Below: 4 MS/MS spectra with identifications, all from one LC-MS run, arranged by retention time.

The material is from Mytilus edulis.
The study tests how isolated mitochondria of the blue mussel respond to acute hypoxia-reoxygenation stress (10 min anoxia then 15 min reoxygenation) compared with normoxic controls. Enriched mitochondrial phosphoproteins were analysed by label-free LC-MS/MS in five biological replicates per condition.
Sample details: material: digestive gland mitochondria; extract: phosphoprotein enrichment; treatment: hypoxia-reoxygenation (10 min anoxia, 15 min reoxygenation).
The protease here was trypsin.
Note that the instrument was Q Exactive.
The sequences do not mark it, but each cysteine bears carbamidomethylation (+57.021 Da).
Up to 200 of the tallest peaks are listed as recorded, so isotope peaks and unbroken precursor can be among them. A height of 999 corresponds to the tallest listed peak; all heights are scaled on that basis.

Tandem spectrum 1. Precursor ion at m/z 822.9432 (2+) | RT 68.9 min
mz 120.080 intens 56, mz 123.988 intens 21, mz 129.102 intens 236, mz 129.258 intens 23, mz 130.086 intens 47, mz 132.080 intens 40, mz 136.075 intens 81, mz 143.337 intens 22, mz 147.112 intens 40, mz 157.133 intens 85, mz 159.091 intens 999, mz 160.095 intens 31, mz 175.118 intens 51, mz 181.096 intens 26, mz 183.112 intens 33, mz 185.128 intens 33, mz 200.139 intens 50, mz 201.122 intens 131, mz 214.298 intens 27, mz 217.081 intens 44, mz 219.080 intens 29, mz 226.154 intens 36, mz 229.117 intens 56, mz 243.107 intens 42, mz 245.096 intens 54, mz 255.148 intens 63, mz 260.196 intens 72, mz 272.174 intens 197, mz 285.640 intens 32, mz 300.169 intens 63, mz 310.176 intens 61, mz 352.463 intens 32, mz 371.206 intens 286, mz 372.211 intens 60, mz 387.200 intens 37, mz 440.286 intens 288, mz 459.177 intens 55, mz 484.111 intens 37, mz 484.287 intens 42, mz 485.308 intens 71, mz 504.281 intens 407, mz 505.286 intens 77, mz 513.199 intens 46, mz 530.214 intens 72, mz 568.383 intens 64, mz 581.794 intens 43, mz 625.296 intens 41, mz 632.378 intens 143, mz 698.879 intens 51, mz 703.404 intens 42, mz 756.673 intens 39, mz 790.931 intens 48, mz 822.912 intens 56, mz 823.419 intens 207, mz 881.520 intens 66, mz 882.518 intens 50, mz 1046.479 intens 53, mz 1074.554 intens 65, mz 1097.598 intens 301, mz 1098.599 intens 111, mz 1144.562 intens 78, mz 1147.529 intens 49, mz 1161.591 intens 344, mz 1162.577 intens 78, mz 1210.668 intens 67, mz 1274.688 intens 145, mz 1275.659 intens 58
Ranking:
#1 ALWLSENQAKPM(+15.99)LK: 0.99
Error: +0.8 ppm; Bonds covered: 9 of 13; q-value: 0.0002
Ion assignments:
y1-H2O+	129.102
y1-NH3+	130.086
y1+	147.112
a2+	157.133
W immonium	159.091
W immonium M+1	160.095
internal-LS-H2O	183.112
b2+	185.128
internal-AK	200.139
internal-LS	201.122
internal-SE	217.081
internal-KP	226.154
internal-NQ	243.107
internal-PM(+15.99)	245.096
y2+	260.196
internal-LW-CO	272.174
internal-LW	300.169
b3+	371.206
b3+ M+1	372.211
internal-WLS	387.200
y4-CH4SO+	440.286
b4+	484.287
y4+	504.281
y4+ M+1	505.286
y5-CH4SO+	568.383
y5+	632.378
y6+	703.404
y8-CH4SO+	881.520
y8-CH4SO+ M+1	882.518
y9+	1074.554
y10-NH3+	1144.562
y10+	1161.591
y11-CH4SO+	1210.668
y11+	1274.688

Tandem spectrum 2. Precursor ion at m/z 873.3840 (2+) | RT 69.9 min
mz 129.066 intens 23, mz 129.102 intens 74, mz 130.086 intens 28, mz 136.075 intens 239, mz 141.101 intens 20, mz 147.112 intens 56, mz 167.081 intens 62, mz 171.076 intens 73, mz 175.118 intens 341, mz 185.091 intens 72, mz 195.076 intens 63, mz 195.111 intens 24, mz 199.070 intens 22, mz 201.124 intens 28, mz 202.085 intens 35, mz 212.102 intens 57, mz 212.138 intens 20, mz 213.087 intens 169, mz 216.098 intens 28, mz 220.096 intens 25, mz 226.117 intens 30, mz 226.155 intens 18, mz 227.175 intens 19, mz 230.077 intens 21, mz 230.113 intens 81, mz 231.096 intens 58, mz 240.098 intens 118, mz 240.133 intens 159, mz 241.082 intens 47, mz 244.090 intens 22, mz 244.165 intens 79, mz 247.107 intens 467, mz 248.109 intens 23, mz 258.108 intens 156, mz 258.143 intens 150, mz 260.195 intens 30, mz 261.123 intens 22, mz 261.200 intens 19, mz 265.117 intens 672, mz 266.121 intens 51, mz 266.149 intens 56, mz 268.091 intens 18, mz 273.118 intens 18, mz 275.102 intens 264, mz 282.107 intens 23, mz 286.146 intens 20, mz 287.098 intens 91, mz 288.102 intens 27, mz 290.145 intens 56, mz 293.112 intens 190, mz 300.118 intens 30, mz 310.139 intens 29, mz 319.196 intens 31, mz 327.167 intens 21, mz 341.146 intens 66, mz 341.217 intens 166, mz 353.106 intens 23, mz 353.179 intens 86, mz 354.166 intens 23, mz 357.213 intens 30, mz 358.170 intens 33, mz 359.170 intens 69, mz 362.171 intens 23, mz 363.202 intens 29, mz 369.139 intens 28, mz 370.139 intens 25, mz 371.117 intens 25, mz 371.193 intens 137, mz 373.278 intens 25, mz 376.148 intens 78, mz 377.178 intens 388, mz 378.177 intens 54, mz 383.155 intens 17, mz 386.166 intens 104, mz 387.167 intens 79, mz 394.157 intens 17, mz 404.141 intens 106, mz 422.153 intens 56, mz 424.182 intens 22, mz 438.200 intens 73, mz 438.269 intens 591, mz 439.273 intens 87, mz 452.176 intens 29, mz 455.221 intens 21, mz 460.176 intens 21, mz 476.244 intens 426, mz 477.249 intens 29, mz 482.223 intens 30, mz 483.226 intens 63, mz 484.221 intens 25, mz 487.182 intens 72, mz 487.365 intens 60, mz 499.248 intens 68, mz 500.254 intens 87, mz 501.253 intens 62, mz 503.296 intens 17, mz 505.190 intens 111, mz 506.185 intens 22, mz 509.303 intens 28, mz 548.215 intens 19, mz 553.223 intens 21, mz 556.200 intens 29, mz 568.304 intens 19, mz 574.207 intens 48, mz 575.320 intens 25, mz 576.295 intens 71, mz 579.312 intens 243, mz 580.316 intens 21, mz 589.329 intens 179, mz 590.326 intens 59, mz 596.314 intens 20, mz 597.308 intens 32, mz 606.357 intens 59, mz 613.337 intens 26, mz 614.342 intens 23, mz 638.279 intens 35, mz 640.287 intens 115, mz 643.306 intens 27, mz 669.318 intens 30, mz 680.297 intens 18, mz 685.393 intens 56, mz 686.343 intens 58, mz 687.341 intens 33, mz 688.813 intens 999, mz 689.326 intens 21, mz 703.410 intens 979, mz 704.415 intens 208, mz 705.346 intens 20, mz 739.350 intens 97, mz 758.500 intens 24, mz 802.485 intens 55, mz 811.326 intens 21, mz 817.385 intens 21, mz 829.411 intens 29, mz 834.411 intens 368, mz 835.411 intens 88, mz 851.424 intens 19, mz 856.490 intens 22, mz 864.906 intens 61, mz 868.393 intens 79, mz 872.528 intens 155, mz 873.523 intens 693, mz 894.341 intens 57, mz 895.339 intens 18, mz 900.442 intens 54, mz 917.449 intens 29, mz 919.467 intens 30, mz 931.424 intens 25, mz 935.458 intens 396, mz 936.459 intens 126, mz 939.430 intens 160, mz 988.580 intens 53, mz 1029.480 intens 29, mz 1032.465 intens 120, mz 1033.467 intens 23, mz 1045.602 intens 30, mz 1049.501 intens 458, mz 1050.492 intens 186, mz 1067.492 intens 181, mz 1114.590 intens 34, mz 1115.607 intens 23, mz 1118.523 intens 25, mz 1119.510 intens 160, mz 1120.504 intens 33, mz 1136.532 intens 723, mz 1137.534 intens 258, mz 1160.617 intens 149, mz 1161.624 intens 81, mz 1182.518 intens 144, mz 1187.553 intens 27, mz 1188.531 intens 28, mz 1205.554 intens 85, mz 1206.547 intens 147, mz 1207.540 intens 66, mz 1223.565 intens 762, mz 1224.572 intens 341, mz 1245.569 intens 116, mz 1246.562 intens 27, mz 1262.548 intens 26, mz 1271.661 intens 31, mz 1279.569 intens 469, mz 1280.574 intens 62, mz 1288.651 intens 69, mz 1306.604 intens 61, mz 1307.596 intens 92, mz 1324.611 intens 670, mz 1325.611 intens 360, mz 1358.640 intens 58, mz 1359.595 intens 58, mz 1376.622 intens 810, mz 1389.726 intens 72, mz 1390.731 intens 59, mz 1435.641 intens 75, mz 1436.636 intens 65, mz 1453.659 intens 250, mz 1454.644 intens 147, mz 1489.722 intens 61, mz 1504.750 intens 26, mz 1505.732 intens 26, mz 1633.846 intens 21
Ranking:
#1 EYETSSNTMNIVSDR: 0.99
Error: -2.3 ppm; Bonds covered: 12 of 14; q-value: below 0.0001
Ion assignments:
Y immonium	136.075
y1+	175.118
internal-ET-H2O	213.087
internal-NT	216.098
internal-ET	231.096
a2+	265.117
a2+ M+1	266.121
y2-NH3+	273.118
b2-H2O+	275.102
y2+	290.145
b2+	293.112
y3-H2O+	359.170
y3+	377.178
y3+ M+1	378.177
a3+	394.157
b3-H2O+	404.141
b3+	422.153
y4+	476.244
y4+ M+1	477.249
b4-H2O+	505.190
y5+	589.329
y6-NH3+	686.343
y6-NH3+ M+1	687.341
y7-NH3+	817.385
y7+	834.411
y7+ M+1	835.411
b8-H2O+	894.341
b8-H2O+ M+1	895.339
y8-H2O+	917.449
y8+	935.458
y8+ M+1	936.459
y9-NH3+	1032.465
y9-NH3+ M+1	1033.467
y9+	1049.501
y10-H2O+	1118.523
y10-NH3+	1119.510
y10-NH3+ M+1	1120.504
y10+	1136.532
y10+ M+1	1137.534
y11-H2O+	1205.554
y11-NH3+	1206.547
y11-NH3+ M+1	1207.540
y11+	1223.565
y11+ M+1	1224.572
y12-H2O+	1306.604
y12-NH3+	1307.596
y12+	1324.611
y12+ M+1	1325.611
y13-H2O+	1435.641
y13-H2O+ M+1	1436.636
y13+	1453.659
Probable co-eluting peptide: QELPPDQAEYCIQR/2 at m/z 873.91, with b2+ 258.108, b3+ 371.193, y4+ 576.295, y5+ 739.350, y6+ 868.393, y7+ 939.430, y8+ 1067.492, y9+ 1182.518, y10+ 1279.569, y11+ 1376.622

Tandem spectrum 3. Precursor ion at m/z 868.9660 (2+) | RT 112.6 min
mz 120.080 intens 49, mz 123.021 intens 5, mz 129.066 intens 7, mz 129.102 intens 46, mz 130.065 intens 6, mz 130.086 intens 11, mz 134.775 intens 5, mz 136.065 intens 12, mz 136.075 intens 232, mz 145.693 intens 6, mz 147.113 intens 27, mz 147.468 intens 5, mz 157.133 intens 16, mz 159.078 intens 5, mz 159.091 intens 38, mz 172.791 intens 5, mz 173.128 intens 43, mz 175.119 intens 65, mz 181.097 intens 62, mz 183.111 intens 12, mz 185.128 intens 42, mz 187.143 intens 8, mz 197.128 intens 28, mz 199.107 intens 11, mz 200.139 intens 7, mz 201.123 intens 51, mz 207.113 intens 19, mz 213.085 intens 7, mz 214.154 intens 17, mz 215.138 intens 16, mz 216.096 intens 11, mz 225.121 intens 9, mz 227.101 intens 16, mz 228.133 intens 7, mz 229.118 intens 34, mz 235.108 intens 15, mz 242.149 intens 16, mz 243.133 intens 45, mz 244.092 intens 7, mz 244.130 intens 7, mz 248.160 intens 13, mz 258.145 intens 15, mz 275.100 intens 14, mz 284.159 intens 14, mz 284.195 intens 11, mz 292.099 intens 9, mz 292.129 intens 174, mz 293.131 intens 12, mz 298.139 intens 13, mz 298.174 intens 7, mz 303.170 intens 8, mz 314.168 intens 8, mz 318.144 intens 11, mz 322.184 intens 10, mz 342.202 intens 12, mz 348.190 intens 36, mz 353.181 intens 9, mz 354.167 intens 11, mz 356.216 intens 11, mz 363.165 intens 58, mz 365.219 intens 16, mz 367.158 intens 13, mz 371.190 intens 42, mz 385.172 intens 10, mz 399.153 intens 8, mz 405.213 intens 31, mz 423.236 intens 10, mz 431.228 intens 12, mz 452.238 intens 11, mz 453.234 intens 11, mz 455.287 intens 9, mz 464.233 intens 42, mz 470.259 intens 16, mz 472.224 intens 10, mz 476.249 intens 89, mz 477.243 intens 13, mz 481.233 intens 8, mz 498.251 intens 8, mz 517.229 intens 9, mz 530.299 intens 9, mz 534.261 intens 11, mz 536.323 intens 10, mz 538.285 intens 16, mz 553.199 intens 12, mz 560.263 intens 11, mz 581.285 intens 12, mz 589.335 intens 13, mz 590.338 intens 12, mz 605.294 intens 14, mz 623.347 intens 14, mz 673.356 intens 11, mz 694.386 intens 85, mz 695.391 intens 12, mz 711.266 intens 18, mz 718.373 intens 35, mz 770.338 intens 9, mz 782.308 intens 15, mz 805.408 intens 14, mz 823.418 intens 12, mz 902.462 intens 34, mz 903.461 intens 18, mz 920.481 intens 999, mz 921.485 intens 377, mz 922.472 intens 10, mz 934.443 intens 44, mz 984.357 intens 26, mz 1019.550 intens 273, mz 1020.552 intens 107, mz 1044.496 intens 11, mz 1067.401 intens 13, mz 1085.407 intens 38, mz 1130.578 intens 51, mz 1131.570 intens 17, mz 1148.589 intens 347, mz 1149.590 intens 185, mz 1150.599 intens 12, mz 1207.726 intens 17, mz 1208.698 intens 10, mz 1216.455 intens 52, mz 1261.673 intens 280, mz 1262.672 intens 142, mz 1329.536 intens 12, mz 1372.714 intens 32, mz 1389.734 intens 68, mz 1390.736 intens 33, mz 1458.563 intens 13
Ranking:
#1 LAYQLEVPEASITFR: 0.99
Error: +1.7 ppm; Bonds covered: 12 of 14; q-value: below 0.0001
Ion assignments:
F immonium	120.080
Y immonium	136.075
a2+	157.133
internal-SI-CO	173.128
y1+	175.119
internal-SI-H2O	183.111
b2+	185.128
internal-IT-CO	187.143
internal-VP	197.128
internal-PE-CO	199.107
internal-SI	201.123
internal-AY-CO	207.113
internal-QL-CO	214.154
internal-IT	215.138
internal-LE-H2O	225.121
internal-PE	227.101
internal-EV	229.118
internal-AY	235.108
internal-QL	242.149
internal-LE	243.133
internal-YQ	292.129
internal-YQ M+1	293.131
internal-PEA	298.139
y2+	322.184
internal-LEV	342.202
b3+	348.190
internal-QLE-H2O	353.181
internal-AYQ	363.165
internal-QLE	371.190
internal-PEAS	385.172
internal-YQL	405.213
y3+	423.236
internal-QLEV	470.259
b4+	476.249
internal-PEASI	498.251
y4+	536.323
b5+	589.335
y5+	623.347
y6+	694.386
y6+ M+1	695.391
b6+	718.373
y8-H2O+	902.462
y8-H2O+ M+1	903.461
y8+	920.481
y8+ M+1	921.485
y9+	1019.550
y9+ M+1	1020.552
y10-H2O+	1130.578
y10+	1148.589
y10+ M+1	1149.590
y10+ M+2	1150.599
y11+	1261.673
y11+ M+1	1262.672
y12-NH3+	1372.714
y12+	1389.734
y12+ M+1	1390.736

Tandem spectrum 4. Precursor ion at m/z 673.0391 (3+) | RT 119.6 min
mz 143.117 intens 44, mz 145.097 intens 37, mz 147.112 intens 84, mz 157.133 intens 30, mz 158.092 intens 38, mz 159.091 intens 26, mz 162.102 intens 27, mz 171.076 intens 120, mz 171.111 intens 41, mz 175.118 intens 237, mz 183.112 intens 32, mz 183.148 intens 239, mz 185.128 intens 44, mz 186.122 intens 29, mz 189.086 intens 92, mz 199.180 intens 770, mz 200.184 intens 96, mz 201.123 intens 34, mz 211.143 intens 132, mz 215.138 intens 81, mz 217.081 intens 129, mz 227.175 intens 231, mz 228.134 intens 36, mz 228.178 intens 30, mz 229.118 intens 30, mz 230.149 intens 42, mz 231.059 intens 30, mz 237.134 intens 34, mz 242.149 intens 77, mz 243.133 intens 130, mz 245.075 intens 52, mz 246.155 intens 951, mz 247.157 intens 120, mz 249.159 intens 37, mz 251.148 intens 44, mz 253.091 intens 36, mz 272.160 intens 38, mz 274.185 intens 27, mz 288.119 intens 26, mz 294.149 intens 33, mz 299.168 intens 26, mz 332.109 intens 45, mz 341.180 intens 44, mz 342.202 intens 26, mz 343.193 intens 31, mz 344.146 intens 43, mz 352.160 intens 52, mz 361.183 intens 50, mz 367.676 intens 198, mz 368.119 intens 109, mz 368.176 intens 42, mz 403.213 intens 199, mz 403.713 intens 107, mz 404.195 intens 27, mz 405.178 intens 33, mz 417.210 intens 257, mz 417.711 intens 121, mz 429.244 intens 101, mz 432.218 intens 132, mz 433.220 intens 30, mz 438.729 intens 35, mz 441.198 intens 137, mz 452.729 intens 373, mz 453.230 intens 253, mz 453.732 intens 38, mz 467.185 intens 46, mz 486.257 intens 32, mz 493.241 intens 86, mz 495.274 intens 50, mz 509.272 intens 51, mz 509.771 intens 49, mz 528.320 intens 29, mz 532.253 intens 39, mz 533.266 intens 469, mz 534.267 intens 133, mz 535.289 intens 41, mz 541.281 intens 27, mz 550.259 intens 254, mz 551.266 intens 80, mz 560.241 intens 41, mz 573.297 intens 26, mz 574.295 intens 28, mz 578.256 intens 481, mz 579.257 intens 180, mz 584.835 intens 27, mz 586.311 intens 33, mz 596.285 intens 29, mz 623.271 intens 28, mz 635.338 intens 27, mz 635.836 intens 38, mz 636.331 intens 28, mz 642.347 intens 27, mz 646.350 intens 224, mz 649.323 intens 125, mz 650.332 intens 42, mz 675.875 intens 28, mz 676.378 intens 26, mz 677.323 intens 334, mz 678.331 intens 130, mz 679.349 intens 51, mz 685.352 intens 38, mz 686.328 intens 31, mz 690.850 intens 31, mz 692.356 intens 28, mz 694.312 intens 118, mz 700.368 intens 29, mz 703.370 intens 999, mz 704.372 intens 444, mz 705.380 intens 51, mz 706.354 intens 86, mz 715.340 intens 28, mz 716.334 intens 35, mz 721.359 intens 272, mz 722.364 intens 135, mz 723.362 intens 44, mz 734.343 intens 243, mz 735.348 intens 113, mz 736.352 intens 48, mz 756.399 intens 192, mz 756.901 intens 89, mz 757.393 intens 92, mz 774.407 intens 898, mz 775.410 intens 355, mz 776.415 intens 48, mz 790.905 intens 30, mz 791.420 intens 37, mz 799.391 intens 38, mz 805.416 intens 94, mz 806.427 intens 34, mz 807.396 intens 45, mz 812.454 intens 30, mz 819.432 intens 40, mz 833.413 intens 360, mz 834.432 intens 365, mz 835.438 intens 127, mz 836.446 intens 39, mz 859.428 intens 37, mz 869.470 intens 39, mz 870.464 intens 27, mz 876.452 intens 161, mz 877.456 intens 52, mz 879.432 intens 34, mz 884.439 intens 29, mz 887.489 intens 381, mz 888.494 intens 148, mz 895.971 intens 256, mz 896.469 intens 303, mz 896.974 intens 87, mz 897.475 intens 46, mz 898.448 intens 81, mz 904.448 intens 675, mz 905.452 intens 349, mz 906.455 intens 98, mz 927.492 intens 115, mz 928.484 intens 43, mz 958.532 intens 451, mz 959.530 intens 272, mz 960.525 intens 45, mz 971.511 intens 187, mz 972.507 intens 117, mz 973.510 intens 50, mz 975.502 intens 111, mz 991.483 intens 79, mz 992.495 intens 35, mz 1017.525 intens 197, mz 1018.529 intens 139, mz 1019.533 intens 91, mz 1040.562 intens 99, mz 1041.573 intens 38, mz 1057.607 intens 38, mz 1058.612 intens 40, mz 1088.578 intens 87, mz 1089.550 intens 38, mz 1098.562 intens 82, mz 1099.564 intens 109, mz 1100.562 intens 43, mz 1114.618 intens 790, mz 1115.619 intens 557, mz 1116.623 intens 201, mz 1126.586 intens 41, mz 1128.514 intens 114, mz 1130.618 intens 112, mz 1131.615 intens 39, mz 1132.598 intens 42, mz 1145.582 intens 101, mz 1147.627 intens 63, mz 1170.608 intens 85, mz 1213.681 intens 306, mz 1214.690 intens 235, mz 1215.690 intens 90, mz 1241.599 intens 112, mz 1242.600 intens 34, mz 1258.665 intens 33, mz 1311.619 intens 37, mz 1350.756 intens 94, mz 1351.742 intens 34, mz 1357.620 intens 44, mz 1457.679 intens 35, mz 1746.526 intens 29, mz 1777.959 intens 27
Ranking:
#1 ILPIDDHVGVAIAGLTADAR: 0.99
Error: -2.4 ppm; Bonds covered: 15 of 19; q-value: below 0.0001
Ion assignments:
internal-VA-CO	143.117
internal-AI-CO	157.133
y1-NH3+	158.092
internal-VA	171.111
y1+	175.118
internal-LP-CO	183.148
internal-AI	185.128
a2+	199.180
a2+ M+1	200.184
internal-ID-CO	201.123
internal-LP	211.143
internal-LT	215.138
b2+	227.175
internal-GVA	228.134
b2+ M+1	228.178
internal-ID	229.118
internal-DD	231.059
internal-HV	237.134
internal-IAG	242.149
y2+	246.155
y2+ M+1	247.157
internal-DH	253.091
internal-GLT	272.160
internal-TAD	288.119
internal-IDD	344.146
internal-DHV	352.160
y3+	361.183
internal-DDH	368.119
y4+	432.218
y4+ M+1	433.220
internal-PIDD	441.198
internal-DDHV	467.185
y5+	533.266
y5+ M+1	534.267
internal-PIDDH	578.256
internal-PIDDH M+1	579.257
y6+	646.350
y14++	675.875
y14++ M+1	676.378
internal-PIDDHV	677.323
internal-PIDDHV M+1	678.331
y7+	703.370
y7+ M+1	704.372
y7+ M+2	705.380
y8-H2O+	756.399
y8+	774.407
y8+ M+1	775.410
y8+ M+2	776.415
y16++	790.905
y9+	887.489
y9+ M+1	888.494
y18++	895.971
y18++ M+1	896.469
y18++ M+2	896.974
y18++ M+3	897.475
y10+	958.532
y10+ M+1	959.530
y10+ M+2	960.525
y11-NH3+	1040.562
y11-NH3+ M+1	1041.573
y12+	1114.618
y12+ M+1	1115.619
y12+ M+2	1116.623
b11+	1130.618
b11+ M+1	1131.615
y13+	1213.681
y13+ M+1	1214.690
y13+ M+2	1215.690
y14+	1350.756